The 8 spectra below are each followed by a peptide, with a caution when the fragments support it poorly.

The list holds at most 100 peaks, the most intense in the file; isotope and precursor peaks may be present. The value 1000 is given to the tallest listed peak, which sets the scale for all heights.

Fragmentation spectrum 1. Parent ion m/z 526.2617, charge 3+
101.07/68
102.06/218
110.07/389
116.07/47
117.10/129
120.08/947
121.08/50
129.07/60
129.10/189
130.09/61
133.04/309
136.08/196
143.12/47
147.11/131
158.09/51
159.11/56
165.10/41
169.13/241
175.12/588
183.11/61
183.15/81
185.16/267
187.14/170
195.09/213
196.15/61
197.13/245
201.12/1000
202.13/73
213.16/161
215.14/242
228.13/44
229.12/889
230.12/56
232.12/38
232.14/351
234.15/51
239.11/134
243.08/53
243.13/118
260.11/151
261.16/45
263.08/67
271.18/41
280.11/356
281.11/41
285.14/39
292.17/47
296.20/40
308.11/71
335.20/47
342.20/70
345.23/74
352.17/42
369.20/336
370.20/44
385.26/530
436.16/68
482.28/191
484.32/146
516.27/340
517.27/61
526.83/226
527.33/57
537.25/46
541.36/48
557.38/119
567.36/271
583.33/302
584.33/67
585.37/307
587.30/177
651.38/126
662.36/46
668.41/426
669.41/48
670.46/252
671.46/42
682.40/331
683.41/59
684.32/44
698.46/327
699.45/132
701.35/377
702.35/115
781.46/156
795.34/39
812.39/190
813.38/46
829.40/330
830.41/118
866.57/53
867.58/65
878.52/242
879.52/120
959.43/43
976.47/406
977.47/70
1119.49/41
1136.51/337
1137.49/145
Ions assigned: 101.07 imm Q, 102.06 imm E, 110.07 imm H, 120.08 imm F, 121.08 imm F M+1, 133.04 imm C(cam), 158.09 y1-NH3, 175.12 y1, 185.16 int IV-CO, 195.09 int HG, 201.12 a2, 202.13 a2 M+1, 213.16 int IV, 215.14 int EI-CO, 229.12 b2, 230.12 b2 M+1, 232.14 y2, 243.13 int EI, 260.11 int VC[+57.0215], 280.11 int C[+57.0215]F-CO, 285.14 int FH, 308.11 int C[+57.0215]F, 342.20 b3, 352.17 y3-NH3, 369.20 y3, 370.20 y3 M+1, 436.16 int C[+57.0215]FQ, 516.27 y4, 587.30 y5, 684.32 y6-NH3, 701.35 y6, 702.35 y6 M+1, 812.39 y7-NH3, 829.40 y7, 830.41 y7 M+1, 959.43 y8-NH3, 976.47 y8, 977.47 y8 M+1, 1119.49 y9-NH3, 1136.51 y9
Candidate sequences: {"VEIVC[+57.0215]FQNAFHGR": "99%"}
Molecular formula: C70H105N21O19S
Error: +1.0 ppm
Matched intensity: 56%
Source protein: Acetylornithine aminotransferase, mitochondrial (arg-8, Q9P3I3)

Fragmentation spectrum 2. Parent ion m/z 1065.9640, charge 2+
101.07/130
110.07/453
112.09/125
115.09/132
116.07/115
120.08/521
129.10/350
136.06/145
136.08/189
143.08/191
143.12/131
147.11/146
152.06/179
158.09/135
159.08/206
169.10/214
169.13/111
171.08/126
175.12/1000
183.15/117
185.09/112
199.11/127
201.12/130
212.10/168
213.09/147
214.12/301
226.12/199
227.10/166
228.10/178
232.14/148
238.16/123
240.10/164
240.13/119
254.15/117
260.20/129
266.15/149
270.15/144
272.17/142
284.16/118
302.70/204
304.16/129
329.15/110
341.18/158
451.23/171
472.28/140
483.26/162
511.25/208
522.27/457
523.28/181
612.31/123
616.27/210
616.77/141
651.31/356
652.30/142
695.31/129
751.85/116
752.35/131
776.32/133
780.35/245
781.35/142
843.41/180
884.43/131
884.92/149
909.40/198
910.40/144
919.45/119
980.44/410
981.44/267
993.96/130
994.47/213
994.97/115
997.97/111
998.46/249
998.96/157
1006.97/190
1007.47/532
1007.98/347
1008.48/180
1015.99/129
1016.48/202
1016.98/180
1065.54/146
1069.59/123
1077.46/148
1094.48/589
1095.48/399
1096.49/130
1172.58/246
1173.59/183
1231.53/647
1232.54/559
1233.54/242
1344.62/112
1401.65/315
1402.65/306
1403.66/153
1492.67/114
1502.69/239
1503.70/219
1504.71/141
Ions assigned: 112.09 imm R-NH3, 158.09 y1-NH3, 175.12 y1, 232.14 y2, 270.15 b3-H3PO4, 1492.67 y14
Candidate sequences: {"S[+79.9663]ISSLAPTISEVGTMDDDGR": "35%", "SISS[+79.9663]LAPTISEVGTMDDDGR": "10%", "SIS[+79.9663]SLAPTISEVGTMDDDGR": "10%"}

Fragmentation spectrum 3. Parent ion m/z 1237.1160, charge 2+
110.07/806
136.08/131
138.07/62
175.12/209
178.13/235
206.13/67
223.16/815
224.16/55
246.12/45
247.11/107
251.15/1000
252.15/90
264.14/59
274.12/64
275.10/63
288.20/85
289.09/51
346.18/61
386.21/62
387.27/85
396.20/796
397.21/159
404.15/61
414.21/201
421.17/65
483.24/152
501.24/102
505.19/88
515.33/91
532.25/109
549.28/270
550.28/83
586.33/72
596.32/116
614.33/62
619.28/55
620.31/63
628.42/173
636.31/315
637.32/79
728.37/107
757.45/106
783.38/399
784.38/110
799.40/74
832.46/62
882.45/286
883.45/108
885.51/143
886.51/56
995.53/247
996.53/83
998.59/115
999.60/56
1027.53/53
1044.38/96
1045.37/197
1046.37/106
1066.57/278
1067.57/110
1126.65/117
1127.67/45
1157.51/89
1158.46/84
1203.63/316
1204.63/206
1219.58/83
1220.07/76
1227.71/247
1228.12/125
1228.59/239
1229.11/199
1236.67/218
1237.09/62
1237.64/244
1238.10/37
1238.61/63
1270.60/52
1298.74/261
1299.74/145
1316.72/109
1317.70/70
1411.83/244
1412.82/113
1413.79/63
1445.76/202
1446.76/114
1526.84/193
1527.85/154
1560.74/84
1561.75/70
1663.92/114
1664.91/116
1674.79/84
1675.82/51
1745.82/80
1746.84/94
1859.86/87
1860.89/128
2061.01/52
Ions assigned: 110.07 imm H, 136.08 imm Y, 175.12 y1, 264.14 a2, 274.12 b2-H2O, 275.10 b2-NH3, 288.20 y2, 387.27 y3, 404.15 b3-NH3, 421.17 b3, 505.19 b4-NH3, 515.33 y4, 628.42 y5, 757.45 y6, 832.46 y14++, 885.51 y7, 886.51 y7 M+1, 998.59 y8, 999.60 y8 M+1, 1044.38 b8-H2O, 1045.37 b8-NH3, 1046.37 b8-NH3 M+1, 1126.65 y9, 1158.46 b9-NH3, 1227.71 y10, 1228.12 prec-H2O++, 1228.59 prec-NH3++, 1298.74 y11, 1299.74 y11 M+1, 1411.83 y12, 1412.82 y12 M+1, 1526.84 y13, 1527.85 y13 M+1, 1663.92 y14, 1664.91 y14 M+1
Candidate sequences: {"QYETC[+57.0215]QHDLATQLQELQVIR": "99%"}
Molecular formula: C105H169N31O36S
Error: +4.3 ppm
Matched intensity: 33%
Source protein: Transcriptional repressor rco-1 (rco-1, P78706)

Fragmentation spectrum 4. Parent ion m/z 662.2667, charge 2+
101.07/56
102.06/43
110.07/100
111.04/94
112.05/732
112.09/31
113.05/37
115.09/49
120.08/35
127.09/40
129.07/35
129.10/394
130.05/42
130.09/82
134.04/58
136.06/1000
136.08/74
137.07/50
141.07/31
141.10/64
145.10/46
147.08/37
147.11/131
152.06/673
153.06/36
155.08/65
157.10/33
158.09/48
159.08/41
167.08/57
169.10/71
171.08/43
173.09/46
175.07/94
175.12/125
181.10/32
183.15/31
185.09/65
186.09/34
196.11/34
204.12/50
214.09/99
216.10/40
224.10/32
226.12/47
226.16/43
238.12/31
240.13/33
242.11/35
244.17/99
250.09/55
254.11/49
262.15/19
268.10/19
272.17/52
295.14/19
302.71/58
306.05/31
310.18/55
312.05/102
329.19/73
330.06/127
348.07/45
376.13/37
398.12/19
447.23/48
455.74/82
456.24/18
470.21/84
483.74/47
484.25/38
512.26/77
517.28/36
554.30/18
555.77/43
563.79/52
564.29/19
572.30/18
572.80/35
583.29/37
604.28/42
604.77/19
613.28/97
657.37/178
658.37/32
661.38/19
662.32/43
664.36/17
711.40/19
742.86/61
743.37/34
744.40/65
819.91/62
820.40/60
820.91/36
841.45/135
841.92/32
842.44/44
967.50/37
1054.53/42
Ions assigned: 102.06 imm E, 129.10 y1-H2O, 130.09 y1-NH3, 136.08 imm Y, 147.11 y1, 175.07 a2, 310.18 y2, 470.21 y3, 483.74 y8-H3PO4++, 512.26 y9-H3PO4++, 555.77 y10-H3PO4++, 583.29 y4, 613.28 prec-H3PO4++
Candidate sequences: {"DSGS[+79.9663]GEKIC[+57.0215]YK": "90%"}
Molecular formula: C51H83N14O23PS
Error: -1.9 ppm
Matched intensity: 16%
Source protein: Zinc knuckle domain-containing protein (NCU08923, Q7S753)

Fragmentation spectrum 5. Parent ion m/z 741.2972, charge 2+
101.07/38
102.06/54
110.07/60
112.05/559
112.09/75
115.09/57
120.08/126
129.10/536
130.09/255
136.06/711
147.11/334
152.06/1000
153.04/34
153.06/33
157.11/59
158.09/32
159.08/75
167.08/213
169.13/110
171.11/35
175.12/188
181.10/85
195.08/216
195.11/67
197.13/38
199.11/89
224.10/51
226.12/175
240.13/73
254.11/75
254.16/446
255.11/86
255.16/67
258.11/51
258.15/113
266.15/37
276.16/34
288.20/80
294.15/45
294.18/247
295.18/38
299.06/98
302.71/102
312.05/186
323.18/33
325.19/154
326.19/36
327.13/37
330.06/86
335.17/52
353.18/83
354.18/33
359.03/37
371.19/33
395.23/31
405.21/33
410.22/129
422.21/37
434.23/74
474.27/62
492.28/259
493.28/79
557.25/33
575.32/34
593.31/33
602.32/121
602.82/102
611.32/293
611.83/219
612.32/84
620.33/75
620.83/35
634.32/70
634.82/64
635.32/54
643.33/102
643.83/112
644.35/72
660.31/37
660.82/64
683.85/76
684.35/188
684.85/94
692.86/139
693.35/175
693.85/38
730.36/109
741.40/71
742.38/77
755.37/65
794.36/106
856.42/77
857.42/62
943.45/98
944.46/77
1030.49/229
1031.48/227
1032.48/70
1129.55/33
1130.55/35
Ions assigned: 112.09 imm R-NH3, 120.08 imm F, 129.10 y1-H2O, 130.09 y1-NH3, 147.11 y1, 254.16 b2, 255.16 b2 M+1, 294.18 y2, 295.18 y2 M+1, 323.18 b3-H2O, 395.23 y3, 410.22 b4-H3PO4, 474.27 y4-H2O, 492.28 y4, 557.25 b5-H3PO4, 575.32 y5-H3PO4
Candidate sequences: {"RPSS[+79.9663]M[+15.9949]PGT[+79.9663]PTFK": "55%", "RPS[+79.9663]SM[+15.9949]PGT[+79.9663]PTFK": "45%"}
Source protein: CBM21 domain-containing protein (NCU08779, U9W3Q8)

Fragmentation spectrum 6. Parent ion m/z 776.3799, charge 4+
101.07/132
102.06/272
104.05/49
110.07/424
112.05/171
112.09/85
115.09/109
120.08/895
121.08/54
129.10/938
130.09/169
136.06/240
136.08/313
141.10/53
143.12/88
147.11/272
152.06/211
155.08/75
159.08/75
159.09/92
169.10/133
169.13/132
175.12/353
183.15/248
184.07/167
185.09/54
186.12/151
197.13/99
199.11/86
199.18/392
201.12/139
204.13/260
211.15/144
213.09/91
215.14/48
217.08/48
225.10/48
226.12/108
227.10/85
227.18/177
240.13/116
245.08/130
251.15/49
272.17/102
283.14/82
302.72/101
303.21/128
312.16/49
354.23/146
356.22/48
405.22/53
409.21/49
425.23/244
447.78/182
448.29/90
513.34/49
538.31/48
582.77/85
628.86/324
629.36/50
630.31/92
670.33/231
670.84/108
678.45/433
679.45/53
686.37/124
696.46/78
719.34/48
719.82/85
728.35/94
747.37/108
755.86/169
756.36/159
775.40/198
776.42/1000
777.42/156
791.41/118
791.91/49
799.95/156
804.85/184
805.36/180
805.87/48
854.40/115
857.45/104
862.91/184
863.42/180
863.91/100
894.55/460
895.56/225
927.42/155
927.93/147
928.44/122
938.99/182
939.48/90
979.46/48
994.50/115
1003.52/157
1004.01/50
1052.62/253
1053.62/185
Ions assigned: 101.07 imm Q, 102.06 imm E, 112.09 imm R-NH3, 129.10 y1-H2O, 130.09 y1-NH3, 147.11 y1, 159.09 imm W, 186.12 y2-H2O, 204.13 y2, 303.21 y3, 405.22 b7-H3PO4++, 425.23 b4-H3PO4, 447.78 y8++, 448.29 y8++ M+1, 513.34 y5, 538.31 b5-H3PO4, 582.77 b9++, 670.33 b12-H3PO4++, 670.84 b12-H3PO4++ M+1, 755.86 b14-H3PO4++, 756.36 b14-H3PO4++ M+1, 804.85 b14++, 862.91 b16-H3PO4++, 894.55 y8, 895.56 y8 M+1, 1052.62 y10, 1053.62 y10 M+1
Candidate sequences: {"RANT[+79.9663]IRDWATGDGNVDEVGTPQRPIVGK": "98%"}
Molecular formula: C128H209N42O46P
Error: -4.5 ppm
Matched intensity: 33%
Source protein: Kelch domain-containing protein (NCU10360, A7UWF1)

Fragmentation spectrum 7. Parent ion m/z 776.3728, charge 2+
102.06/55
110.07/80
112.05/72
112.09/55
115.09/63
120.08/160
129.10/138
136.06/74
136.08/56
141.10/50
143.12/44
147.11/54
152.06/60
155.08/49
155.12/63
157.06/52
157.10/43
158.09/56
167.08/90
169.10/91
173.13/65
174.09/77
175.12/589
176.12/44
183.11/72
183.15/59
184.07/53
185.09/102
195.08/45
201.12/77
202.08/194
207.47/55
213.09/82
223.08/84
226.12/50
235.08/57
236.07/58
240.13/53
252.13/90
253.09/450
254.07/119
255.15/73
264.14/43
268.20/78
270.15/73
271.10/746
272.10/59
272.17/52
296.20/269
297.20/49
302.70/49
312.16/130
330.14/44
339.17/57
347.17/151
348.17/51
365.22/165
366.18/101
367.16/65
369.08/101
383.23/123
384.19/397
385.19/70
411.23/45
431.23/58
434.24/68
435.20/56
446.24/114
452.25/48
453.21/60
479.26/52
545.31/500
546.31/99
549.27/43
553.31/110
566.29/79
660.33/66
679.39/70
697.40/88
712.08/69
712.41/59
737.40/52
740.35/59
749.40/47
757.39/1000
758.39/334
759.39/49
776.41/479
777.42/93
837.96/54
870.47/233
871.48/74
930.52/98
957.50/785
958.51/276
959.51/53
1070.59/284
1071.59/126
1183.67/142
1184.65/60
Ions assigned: 112.09 imm R-NH3, 129.10 int VG-CO, 157.10 int VG, 158.09 y1-NH3, 173.13 int LS-CO, 174.09 a2, 175.12 y1, 176.12 y1 M+1, 183.11 int LS-H2O, 184.07 b2-H2O, 185.09 int PD-CO, 201.12 int LS, 202.08 b2, 213.09 int PD, 271.10 b3-H3PO4, 312.16 int PDV, 330.14 y3-NH3, 347.17 y3, 369.08 b3, 384.19 b4-H3PO4, 385.19 b4-H3PO4 M+1, 411.23 int PDVV, 446.24 y4, 545.31 y5, 546.31 y5 M+1, 660.33 y6, 740.35 y7-NH3, 757.39 y7, 758.39 y7 M+1, 759.39 y7 M+2, 870.47 y8, 957.50 y9, 958.51 y9 M+1, 959.51 y9 M+2, 1070.59 y10, 1071.59 y10 M+1, 1183.67 y11
Candidate sequences: {"NSS[+79.9663]LLSLPDVVGDR": "95%"}
Molecular formula: C62H107N18O26P
Error: -2.0 ppm
Matched intensity: 58%
Source protein: alpha-1,3-glucan synthase (NCU08132, Q7S4J9)

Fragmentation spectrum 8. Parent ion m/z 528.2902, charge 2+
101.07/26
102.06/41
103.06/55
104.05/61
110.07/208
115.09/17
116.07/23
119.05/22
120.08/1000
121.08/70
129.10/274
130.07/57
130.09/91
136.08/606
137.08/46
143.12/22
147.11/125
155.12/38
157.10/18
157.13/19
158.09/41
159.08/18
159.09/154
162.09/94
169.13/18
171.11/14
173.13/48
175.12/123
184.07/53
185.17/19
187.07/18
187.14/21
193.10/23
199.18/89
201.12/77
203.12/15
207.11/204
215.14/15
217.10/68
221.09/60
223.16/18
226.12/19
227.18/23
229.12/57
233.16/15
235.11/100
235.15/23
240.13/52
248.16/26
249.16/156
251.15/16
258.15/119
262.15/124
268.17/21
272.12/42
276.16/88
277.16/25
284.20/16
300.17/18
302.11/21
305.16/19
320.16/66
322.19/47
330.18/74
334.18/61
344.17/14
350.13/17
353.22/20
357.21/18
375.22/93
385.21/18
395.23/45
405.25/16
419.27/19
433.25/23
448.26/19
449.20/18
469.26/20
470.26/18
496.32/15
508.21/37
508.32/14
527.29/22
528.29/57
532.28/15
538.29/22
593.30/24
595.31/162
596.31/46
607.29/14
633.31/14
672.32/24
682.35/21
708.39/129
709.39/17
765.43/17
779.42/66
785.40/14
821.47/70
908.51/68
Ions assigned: 102.06 imm E, 120.08 imm F, 121.08 imm F M+1, 129.10 y1-H2O, 130.09 y1-NH3, 136.08 imm Y, 137.08 imm Y M+1, 143.12 int LG-CO, 147.11 y1, 171.11 int LG, 173.13 int SL-CO, 193.10 int GY-CO, 199.18 int LL-CO, 201.12 int SL, 207.11 a2, 217.10 b2-H2O, 221.09 int GY, 227.18 int LL, 229.12 int VE, 235.11 b2, 258.15 y2-H2O, 276.16 y2, 277.16 y2 M+1, 284.20 int LLG, 320.16 int GYV, 330.18 b3-H2O, 334.18 int LGY, 357.21 y3-H2O, 375.22 y3, 433.25 int LGYV, 449.20 int GYVE, 528.29 prec++, 538.29 y4, 595.31 y5, 708.39 y6, 709.39 y6 M+1, 821.47 y7, 908.51 y8
Candidate sequences: {"FSLLGYVEK": "99%"}
Molecular formula: C51H78N10O14
Error: -3.8 ppm
Matched intensity: 64%
Source protein: CREG-like beta-barrel domain-containing protein (NCU09088, Q7SFR2)

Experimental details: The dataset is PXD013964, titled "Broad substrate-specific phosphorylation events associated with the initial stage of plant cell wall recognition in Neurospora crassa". The specimen is from Neurospora crassa. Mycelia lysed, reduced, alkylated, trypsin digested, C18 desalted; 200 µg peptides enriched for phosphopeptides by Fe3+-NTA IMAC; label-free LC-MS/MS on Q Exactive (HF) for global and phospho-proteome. Enzymatic digestion was performed using trypsin.